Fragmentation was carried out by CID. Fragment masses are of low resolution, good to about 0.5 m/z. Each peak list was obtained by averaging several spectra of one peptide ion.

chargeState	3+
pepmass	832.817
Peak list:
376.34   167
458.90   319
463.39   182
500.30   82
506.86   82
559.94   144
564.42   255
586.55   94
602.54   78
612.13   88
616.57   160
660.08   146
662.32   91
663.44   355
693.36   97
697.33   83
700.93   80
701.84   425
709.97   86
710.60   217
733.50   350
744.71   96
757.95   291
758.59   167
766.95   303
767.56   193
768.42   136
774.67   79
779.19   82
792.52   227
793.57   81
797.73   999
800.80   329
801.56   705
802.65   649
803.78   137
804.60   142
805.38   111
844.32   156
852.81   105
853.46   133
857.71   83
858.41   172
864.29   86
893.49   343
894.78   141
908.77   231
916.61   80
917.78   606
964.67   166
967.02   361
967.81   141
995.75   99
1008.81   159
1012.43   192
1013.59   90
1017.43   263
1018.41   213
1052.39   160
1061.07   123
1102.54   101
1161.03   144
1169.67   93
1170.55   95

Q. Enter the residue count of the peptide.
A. Residues: 17.

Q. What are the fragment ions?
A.
mz,ion
801.56,b3+
917.78,b13++
967.02,b14++
663.44,y4+
893.49,y6+
458.90,b4++
766.95,b10++
564.42,y3+
792.52,y5+
710.60,b9++
463.39,y2+
376.34,y1+
964.67,y7+
616.57,b7++
660.08,b8++
559.94,b6++
1061.07,b16++
793.57,y5+ M+1
916.61,b4+
774.67,y5-H2O+

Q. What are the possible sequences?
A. [TMT6plex]-DVK[TMT6plex]DTTISTLATEVTSK[TMT6plex], probability 99%

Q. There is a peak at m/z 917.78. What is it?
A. m/z 917.78 is due to b13++, that is, the first 13 residues (DVKDTTISTLATE), charge 2+.